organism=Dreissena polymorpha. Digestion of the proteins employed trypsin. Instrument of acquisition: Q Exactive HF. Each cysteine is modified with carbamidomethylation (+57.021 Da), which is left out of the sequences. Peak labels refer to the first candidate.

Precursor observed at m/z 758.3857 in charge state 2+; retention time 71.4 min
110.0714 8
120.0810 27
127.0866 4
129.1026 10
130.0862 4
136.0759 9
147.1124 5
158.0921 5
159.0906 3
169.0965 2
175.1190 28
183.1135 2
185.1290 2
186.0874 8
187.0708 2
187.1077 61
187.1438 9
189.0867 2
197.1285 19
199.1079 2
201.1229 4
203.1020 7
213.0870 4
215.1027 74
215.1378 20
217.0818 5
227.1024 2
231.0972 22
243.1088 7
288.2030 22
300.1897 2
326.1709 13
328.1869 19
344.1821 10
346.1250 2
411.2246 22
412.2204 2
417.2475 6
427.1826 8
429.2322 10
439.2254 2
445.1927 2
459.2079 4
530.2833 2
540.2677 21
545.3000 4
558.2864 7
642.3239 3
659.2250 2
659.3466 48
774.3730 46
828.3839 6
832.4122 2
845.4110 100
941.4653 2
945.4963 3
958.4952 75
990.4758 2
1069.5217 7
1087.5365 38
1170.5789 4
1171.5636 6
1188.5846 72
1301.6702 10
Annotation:
y1 +R 175.1190
y2 +I 288.2030
y3 +E 417.2475
y4 +Q 545.3000
y5 +N 659.3466
y6 +D 774.3730
y7 +A 845.4110
y8 +I 958.4952
y9 +E 1087.5365
y10 +T 1188.5846
y11 +I 1301.6702
b2 +DV 215.1027
b3 +I 328.1869
b4 +T 429.2322
y1-NH3 158.0921
y5-NH3 642.3239
y7-NH3 828.3839
y8-NH3 941.4653
y9-H2O 1069.5217
y10-H2O 1170.5789
y10-NH3 1171.5636
b4-H2O 411.2246
b5-H2O 540.2677
a2 187.1077
a3 300.1897
int. IA 185.1290
int. AD 187.0708
int. IT-CO 187.1438
int. IT-H2O 197.1285
int. TE-CO 203.1020
int. TE-H2O 213.0870
int. IT 215.1378
int. TE 231.0972
int. NQ 243.1088
int. ITE-H2O 326.1709
int. ITE 344.1821
Candidate: DVITEIADNQEIR
Estimated confidence: 99%
Modifications: none
Formula: C63H106N18O25
Calculated mass: 1514.7577 Da
Mass error: -0.5 ppm
Bond coverage: 11 of 12
Organism: Dreissena polymorpha
Order not shown by the fragments: D1-V2